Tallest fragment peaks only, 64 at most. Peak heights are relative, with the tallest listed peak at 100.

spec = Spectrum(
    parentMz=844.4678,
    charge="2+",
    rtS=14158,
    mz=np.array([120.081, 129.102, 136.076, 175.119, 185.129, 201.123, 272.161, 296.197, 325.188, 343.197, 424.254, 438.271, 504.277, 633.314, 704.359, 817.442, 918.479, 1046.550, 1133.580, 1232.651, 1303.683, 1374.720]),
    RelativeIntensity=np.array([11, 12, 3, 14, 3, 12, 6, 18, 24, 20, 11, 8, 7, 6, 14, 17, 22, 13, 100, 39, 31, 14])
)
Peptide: LSIAAVSQTLAESLER
Est. probability: 99%
Share of listed intensity explained: 91%; Backbone bonds with an ion: 12 of 15; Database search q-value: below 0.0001; Protein's organism: Pseudomonas putida; Precursor neutral mass: 1686.921 Da
Ion assignments:
m/z 175.119: y1
m/z 185.129: internal-IA
m/z 201.123: b2
m/z 272.161: internal-SIA
m/z 296.197: b3-H2O
m/z 325.188: internal-QTL-H2O
m/z 343.197: internal-QTL
m/z 438.271: b5-H2O
m/z 504.277: y4
m/z 633.314: y5
m/z 704.359: y6
m/z 817.442: y7
m/z 918.479: y8
m/z 1046.550: y9
m/z 1133.580: y10
m/z 1232.651: y11
m/z 1303.683: y12
m/z 1374.720: y13

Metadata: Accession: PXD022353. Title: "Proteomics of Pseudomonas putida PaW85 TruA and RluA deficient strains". The material is from Pseudomonas putida KT2440. The sample: strain: PaW85 (KT2440 isogenic); material: whole cells; genotype: rluA deletion; medium: M9 glucose + casamino acids; time: mid-log phase. Proteolysis: trypsin. Recorded on LTQ Orbitrap XL.